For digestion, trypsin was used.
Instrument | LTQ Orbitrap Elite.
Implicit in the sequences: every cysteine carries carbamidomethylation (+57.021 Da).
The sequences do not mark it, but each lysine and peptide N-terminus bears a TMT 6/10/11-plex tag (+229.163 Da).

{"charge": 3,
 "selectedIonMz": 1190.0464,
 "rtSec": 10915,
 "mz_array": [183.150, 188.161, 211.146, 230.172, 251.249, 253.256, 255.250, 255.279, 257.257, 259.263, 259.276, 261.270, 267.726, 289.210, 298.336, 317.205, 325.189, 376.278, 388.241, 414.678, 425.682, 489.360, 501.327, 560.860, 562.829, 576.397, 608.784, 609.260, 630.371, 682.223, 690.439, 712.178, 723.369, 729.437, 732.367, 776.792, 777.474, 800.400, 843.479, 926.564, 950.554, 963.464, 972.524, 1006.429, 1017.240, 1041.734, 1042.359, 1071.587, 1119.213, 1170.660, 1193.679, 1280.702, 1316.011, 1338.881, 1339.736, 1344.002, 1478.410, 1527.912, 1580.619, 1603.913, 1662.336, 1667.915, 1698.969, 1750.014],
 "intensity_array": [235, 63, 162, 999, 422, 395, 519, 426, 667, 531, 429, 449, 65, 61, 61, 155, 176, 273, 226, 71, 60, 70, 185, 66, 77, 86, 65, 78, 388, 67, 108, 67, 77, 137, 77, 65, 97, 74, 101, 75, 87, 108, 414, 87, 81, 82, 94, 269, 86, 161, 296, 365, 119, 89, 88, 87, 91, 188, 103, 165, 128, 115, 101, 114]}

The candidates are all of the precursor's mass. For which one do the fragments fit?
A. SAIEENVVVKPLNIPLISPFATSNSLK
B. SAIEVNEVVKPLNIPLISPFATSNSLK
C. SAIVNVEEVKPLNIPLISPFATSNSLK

Answer B: SAIEVNEVVKPLNIPLISPFATSNSLK. Count of matched b and y ions: 17 for A, 19 for B and 15 for C.

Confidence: firm, 99%
Fragment assignments:
whole tag: 230.17
b7: 972.52
b4: 630.37
y10: 1280.70
y9: 1193.68
y1: 376.28
b8: 1071.59
b2: 388.24
b10: 1527.91
b3: 501.33
int. PLN: 325.19
y13: 1603.91
b9: 1170.66
b1: 317.21
b5: 729.44
y4: 690.44
b6: 843.48
y5: 777.47
y3: 576.40
b13^2+: 926.56
y2: 489.36
a1: 289.21